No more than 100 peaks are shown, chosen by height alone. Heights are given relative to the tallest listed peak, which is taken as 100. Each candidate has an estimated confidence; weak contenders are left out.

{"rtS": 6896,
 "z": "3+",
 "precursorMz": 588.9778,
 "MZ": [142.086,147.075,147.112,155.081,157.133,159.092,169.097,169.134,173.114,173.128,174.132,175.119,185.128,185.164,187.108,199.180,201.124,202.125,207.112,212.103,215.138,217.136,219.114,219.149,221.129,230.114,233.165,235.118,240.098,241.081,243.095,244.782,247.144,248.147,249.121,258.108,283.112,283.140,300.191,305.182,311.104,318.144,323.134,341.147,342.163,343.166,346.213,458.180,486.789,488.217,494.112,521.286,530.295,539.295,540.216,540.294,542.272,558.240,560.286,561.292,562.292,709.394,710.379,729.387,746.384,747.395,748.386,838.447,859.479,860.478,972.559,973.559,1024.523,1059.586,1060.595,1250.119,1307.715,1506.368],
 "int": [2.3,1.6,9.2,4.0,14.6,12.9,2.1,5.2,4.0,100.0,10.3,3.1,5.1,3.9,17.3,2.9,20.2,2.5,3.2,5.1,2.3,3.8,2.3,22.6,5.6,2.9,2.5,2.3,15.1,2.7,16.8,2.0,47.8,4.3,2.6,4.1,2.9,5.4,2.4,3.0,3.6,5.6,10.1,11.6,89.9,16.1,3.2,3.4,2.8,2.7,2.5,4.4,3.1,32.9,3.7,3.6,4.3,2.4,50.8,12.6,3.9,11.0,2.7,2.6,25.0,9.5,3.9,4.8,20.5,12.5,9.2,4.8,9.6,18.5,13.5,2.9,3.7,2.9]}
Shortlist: {"SIEQTFSIIK(cm)PNAMK": "likely"}
Observed mass: 1763.912 Da
Assignments: 173.128 (a2), 560.286 (y5), 746.384 (y6), 859.479 (y7), 201.124 (b2), 1059.586 (y9), 1060.595 (y9 13C), 561.292 (y5 13C), 860.478 (y7 13C), 174.132 (a2 13C), 147.112 (y1), 972.559 (y8), 283.140 (internal PNA), 973.559 (y8 13C), 521.286 (y9-H2O++), 562.292 (y5 13C2), 1307.715 (y11), 530.295 (y9++), 486.789 (y8++), 202.125 (b2 13C)

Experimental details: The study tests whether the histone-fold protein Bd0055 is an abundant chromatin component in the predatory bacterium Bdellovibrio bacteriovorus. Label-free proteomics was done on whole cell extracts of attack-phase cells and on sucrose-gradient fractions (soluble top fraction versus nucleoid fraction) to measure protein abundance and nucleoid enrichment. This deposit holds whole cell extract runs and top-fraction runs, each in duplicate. Conditions of this sample: organism: Bdellovibrio bacteriovorus; material: cells; extract: whole cell extract; method: Q Exactive, HCD, 120 min gradient. The protease here was trypsin. The data were collected using HCD fragmentation.